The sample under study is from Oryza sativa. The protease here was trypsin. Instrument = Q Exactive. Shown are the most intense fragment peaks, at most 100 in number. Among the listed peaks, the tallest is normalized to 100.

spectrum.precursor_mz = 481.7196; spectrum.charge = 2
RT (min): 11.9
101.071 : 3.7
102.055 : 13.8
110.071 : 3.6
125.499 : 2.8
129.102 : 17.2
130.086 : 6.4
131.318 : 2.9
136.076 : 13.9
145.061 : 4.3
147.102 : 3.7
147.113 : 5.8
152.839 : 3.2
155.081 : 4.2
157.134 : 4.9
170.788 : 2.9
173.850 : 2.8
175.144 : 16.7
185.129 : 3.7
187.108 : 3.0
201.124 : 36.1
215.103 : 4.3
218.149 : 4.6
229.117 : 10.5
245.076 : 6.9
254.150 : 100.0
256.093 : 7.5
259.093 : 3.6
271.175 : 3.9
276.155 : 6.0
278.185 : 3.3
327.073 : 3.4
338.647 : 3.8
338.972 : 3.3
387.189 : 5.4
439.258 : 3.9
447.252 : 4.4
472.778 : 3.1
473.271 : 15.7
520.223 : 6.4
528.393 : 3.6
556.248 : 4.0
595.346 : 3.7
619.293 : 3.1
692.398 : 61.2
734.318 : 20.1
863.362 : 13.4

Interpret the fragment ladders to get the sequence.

The precursor's neutral mass is 961.425 Da, given m/z 481.7196 and charge 2+.

The y-ion series, read from the C-terminus, with a start of 19.018 (water plus a proton):
y1 147.113: +128.095 = K
y2 276.155: +129.042 = E
y4 520.223: +244.068 = a mass that would fit D + E
y5 619.293: +99.070 = V
y6 734.318: +115.025 = D
y7 863.362: +129.044 = E
Delta (MH+ - last y): 99.07 = V

Sequence with mass gaps: VEDV<gap 244.068>EK.

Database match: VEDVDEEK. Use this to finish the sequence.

244.068 Da is DE, whose residues add up to 244.070.
Whole peptide: calculated 961.424 Da, measured 961.425.

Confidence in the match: very strong, 99%
Labelled peaks: immonium E (102.055); y1-H2O (129.102); y1-NH3 (130.086); y1 (147.113); a2 (201.124); b2 (229.117); y2 (276.155); y3-H2O (387.189); y4 (520.223); y5 (619.293); y6 (734.318); y7 (863.362)